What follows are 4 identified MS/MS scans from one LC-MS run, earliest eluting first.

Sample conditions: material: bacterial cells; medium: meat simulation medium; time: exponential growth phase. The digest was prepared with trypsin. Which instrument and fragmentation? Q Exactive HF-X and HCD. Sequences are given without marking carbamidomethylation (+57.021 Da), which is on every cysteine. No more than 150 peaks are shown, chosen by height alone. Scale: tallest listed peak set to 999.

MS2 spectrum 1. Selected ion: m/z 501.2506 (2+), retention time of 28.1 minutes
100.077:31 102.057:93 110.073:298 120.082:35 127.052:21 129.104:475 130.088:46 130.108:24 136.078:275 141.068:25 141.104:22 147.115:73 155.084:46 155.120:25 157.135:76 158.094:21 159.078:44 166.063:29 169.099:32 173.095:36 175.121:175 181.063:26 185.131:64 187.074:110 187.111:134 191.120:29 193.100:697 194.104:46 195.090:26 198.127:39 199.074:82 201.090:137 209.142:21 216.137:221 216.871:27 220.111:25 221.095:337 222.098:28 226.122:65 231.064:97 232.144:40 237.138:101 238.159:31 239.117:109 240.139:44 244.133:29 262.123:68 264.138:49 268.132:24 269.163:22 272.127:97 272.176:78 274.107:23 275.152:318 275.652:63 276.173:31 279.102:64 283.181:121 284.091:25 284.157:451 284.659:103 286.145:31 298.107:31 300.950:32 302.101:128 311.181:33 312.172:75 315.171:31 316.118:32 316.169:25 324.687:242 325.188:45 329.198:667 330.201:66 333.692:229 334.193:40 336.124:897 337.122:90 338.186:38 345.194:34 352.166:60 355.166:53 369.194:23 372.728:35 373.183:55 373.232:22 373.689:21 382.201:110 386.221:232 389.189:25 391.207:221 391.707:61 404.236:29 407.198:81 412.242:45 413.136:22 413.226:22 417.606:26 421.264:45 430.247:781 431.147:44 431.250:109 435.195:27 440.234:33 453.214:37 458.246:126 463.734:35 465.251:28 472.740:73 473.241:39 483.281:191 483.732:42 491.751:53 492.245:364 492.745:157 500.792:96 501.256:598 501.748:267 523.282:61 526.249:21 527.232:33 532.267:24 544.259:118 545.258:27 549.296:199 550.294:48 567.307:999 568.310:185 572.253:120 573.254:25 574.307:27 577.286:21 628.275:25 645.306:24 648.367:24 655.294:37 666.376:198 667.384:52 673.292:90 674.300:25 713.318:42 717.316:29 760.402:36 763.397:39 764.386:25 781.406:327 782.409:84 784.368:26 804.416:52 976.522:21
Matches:
1) GYDVHTPGR | secure
Explained intensity: 63%; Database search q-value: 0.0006; Taxon: Carnobacterium maltaromaticum
Assigned peaks: imm. H 110.073 | imm. Y 136.078 | int. PG 155.084 | y1-NH3 158.094 | y1 175.121 | a2 193.100 | a2 M+1 194.104 | int. VH-CO 209.142 | b2 221.095 | b2 M+1 222.098 | y2 232.144 | int. VH 237.138 | int. HT 239.117 | y5-H2O^2 275.152 | y5-H2O^2 M+1 275.652 | int. YD 279.102 | y5^2 284.157 | y5^2 M+1 284.659 | y3-NH3 312.172 | y6-H2O^2 324.687 | y6-H2O^2 M+1 325.188 | y3 329.198 | y3 M+1 330.201 | y6^2 333.692 | y6^2 M+1 334.193 | b3 336.124 | int. VHT 338.186 | int. DVH 352.166 | y7-H2O^2 382.201 | y7^2 391.207 | y7^2 M+1 391.707 | a4 407.198 | y4 430.247 | y4 M+1 431.250 | b4 435.195 | int. DVHT 453.214 | y8-H2O^2 463.734 | y8^2 472.740 | y8^2 M+1 473.241 | precursor-H2O^2 492.245 | precursor-H2O^2 M+1 492.745 | a5 544.259 | a5 M+1 545.258 | y5-H2O 549.296 | y5-H2O M+1 550.294 | y5 567.307 | y5 M+1 568.310 | b5 572.253 | b5 M+1 573.254 | y6-H2O 648.367 | b6-H2O 655.294 | y6 666.376 | y6 M+1 667.384 | y7-H2O 763.397 | y7-NH3 764.386 | y7 781.406 | y7 M+1 782.409

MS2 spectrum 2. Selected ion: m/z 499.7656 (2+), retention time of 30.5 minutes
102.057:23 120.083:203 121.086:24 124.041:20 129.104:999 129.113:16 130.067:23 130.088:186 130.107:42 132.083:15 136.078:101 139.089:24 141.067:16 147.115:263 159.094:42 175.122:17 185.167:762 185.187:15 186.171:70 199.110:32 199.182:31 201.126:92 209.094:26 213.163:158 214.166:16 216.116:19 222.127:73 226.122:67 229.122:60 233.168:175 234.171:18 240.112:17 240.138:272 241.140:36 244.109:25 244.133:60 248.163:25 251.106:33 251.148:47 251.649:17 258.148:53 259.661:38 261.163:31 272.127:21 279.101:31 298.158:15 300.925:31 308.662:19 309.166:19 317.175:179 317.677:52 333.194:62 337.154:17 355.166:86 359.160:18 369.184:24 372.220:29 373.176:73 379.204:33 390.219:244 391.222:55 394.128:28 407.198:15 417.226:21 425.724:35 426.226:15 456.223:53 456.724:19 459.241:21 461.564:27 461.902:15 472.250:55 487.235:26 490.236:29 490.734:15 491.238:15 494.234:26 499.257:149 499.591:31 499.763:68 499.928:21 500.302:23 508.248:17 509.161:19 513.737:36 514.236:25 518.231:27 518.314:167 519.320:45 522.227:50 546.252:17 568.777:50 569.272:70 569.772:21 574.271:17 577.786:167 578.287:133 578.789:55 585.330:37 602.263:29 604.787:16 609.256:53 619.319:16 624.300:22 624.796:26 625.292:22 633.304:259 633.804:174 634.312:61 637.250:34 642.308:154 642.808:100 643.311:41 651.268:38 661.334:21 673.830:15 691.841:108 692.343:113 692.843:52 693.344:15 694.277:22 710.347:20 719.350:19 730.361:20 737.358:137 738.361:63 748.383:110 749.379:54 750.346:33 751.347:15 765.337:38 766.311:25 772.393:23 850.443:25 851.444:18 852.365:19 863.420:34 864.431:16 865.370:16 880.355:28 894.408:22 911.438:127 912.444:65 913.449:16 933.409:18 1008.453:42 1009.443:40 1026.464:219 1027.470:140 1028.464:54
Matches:
1) FLKDDMTK via the M+1 peak | secure
Explained intensity: 27%; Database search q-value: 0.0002; Taxon: Carnobacterium maltaromaticum
Assigned peaks: imm. F 120.083 | imm. F M+1 121.086 | y1-H2O 129.104 | y1-NH3 130.088 | y1 147.115 | a2 233.168 | a2 M+1 234.171 | b4-NH3^2 244.133 | y2 248.163 | b2 261.163 | y6^2 369.184 | y3 379.204 | y7^2 425.724 | y7^2 M+1 426.226 | y4 494.234 | precursor^2 499.257 | precursor^2 M+1 499.763 | y5 609.256 | b5 619.319 | y6-H2O 719.350 | y6 737.358 | y6 M+1 738.361 | y7 850.443 | y7 M+1 851.444

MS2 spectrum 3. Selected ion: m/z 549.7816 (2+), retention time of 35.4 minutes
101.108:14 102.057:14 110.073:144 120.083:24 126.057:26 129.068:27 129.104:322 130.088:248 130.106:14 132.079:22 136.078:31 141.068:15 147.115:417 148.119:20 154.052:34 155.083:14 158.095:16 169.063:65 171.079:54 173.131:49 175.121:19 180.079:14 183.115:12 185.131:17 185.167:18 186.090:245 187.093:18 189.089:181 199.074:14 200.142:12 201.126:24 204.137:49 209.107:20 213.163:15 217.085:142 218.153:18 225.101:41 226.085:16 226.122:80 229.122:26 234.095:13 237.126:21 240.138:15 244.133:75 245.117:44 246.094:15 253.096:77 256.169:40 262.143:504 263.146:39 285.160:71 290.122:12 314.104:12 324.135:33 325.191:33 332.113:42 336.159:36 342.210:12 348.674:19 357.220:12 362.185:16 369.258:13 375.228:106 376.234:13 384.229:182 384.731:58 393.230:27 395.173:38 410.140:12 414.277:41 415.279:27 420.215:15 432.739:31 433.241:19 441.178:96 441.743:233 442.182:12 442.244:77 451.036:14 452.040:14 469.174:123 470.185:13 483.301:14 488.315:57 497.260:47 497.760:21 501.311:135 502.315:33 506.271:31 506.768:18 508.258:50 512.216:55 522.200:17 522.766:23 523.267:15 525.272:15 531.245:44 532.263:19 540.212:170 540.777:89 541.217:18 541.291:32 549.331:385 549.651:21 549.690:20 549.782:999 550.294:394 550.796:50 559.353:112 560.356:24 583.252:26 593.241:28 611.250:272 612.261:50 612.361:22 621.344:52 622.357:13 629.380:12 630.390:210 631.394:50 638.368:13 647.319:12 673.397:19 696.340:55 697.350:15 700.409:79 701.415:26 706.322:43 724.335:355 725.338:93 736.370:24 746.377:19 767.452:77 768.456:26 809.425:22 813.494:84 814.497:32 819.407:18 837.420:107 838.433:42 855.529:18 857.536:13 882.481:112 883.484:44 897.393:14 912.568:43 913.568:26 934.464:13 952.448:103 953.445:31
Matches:
1) SEDHAALIDK | secure
Explained intensity: 68%; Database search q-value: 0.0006; Taxon: Carnobacterium maltaromaticum
Assigned peaks: imm. K 101.108 | imm. E 102.057 | imm. H 110.073 | y1-H2O 129.104 | y1-NH3 130.088 | y1-H2O M+1 130.106 | y1 147.115 | y1 M+1 148.119 | int. AL 185.131 | a2 189.089 | b2-H2O 199.074 | int. ID-CO 201.126 | int. HA 209.107 | b2 217.085 | int. DH-CO 225.101 | int. ID 229.122 | y2-H2O 244.133 | y2-NH3 245.117 | int. DH 253.096 | int. AAL 256.169 | y2 262.143 | y2 M+1 263.146 | b3-H2O 314.104 | int. DHA 324.135 | b3 332.113 | y3-H2O 357.220 | int. AALI 369.258 | y3 375.228 | y3 M+1 376.234 | y7^2 384.229 | y7^2 M+1 384.731 | int. HAAL 393.230 | int. DHAA 395.173 | y8-H2O^2 432.739 | y8-H2O^2 M+1 433.241 | a4 441.178 | y8^2 441.743 | a4 M+1 442.182 | y8^2 M+1 442.244 | b4 469.174 | y4 488.315 | y9-H2O^2 497.260 | y9-H2O^2 M+1 497.760 | a5 512.216 | b5-H2O 522.200 | b5 540.212 | precursor-H2O^2 540.777 | b5 M+1 541.217 | precursor^2 549.782 | y5 559.353 | y5 M+1 560.356 | a6 583.252 | b6-H2O 593.241 | b6 611.250 | y6 630.390 | y6 M+1 631.394 | a7 696.340 | b7-H2O 706.322 | b7 724.335 | b7 M+1 725.338 | y7 767.452 | y7 M+1 768.456 | a8 809.425 | b8-H2O 819.407 | b8 837.420 | y8 882.481 | y8 M+1 883.484 | b9 952.448 | b9 M+1 953.445

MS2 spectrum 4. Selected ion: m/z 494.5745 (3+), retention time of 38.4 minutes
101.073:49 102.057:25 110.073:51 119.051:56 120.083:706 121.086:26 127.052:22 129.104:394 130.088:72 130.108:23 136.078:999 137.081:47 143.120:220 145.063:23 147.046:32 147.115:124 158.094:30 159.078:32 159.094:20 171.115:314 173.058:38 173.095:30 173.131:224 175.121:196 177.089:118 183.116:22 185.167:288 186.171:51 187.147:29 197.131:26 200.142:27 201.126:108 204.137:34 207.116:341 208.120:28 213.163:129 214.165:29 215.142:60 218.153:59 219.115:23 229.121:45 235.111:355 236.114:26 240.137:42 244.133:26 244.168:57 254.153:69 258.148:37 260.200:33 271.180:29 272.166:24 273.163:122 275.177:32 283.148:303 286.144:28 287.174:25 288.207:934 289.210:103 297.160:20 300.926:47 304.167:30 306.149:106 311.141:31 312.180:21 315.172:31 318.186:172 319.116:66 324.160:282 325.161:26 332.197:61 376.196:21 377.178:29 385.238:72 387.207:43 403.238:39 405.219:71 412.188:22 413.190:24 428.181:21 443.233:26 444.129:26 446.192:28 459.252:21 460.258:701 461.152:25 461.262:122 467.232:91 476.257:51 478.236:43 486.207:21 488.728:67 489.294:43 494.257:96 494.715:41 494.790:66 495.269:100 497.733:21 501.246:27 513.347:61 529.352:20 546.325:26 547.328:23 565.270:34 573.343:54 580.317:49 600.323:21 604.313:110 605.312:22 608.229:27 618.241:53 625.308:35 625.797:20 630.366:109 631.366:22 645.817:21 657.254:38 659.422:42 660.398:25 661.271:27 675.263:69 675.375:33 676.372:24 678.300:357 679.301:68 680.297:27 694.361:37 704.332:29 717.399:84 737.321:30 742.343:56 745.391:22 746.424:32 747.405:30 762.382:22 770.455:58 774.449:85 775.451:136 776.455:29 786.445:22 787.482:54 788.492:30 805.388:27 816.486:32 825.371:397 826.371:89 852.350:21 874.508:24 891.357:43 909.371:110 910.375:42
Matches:
1) SFKDSN(deam)GDGIGDLR | secure
Explained intensity: 32%; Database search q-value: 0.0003; Taxon: Carnobacterium maltaromaticum
Assigned peaks: imm. F 120.083 | imm. F M+1 121.086 | y1-NH3 158.094 | y1 175.121 | a2 207.116 | a2 M+1 208.120 | b2 235.111 | b2 M+1 236.114 | y2-NH3 271.180 | int. DGI 286.144 | y5^2 287.174 | y2 288.207 | y2 M+1 289.210 | y3 403.238 | y4-NH3 443.233 | int. KDSN(deam) 446.192 | y4 460.258 | y4 M+1 461.262 | b4 478.236 | b5 565.270 | y5 573.343 | y6 630.366 | y6 M+1 631.366 | b7 737.321 | y7 745.391 | b8 852.350 | b9-H2O 891.357 | b9 909.371 | b9 M+1 910.375